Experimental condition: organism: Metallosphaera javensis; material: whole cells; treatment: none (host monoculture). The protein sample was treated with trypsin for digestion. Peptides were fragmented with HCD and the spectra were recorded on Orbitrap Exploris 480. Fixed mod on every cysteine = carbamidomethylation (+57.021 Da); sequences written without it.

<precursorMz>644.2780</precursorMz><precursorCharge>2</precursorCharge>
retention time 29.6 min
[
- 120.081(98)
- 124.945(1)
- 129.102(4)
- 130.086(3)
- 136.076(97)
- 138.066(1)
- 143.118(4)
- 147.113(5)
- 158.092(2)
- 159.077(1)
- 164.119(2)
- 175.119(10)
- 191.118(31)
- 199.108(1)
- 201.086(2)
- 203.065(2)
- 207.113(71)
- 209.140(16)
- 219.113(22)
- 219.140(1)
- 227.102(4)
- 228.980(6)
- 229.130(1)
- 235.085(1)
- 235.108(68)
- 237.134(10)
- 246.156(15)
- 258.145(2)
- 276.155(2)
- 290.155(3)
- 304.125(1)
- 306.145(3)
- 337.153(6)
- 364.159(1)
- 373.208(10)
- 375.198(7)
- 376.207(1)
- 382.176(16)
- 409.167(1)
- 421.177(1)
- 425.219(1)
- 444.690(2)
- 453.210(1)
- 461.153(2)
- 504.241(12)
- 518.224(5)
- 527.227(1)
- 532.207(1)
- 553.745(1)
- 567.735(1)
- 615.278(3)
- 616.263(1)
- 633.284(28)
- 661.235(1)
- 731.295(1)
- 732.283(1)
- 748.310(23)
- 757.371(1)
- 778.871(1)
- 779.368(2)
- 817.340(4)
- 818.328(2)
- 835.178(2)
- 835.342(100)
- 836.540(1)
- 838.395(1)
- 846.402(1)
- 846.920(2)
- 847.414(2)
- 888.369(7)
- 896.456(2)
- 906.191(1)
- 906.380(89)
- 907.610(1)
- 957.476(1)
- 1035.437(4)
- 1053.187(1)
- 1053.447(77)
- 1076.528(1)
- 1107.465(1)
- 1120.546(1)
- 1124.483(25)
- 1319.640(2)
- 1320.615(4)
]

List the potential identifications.
YAFASDEEEAR, probability 99%

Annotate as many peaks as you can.
835.342 y7
120.081 immonium F
136.076 immonium Y
906.380 y8
1053.447 y9
207.113 a2
235.108 b2
191.118 int(AF-CO)
633.284 y5
1124.483 y10
748.310 y6
219.113 int(AF)
382.176 b3
246.156 y2
504.241 y4
175.119 y1
888.369 y8-H2O
375.198 y3
518.224 y9-H2O++
1035.437 y9-H2O
306.145 int(FAS)
615.278 y5-H2O
201.086 int(EA)
158.092 y1-NH3
461.153 int(SDEE)
444.690 y8-H2O++
203.065 int(SD)
159.077 int(AS)
453.210 b4
1107.465 y10-NH3
229.130 y2-NH3
425.219 a4
409.167 y7-H2O++
527.227 y9++
553.745 y10-H2O++

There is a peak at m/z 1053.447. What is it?
m/z 1053.447 is y9: the last 9 residues (FASDEEEAR), charge 1+.

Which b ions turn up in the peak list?
b2, b3 and b4.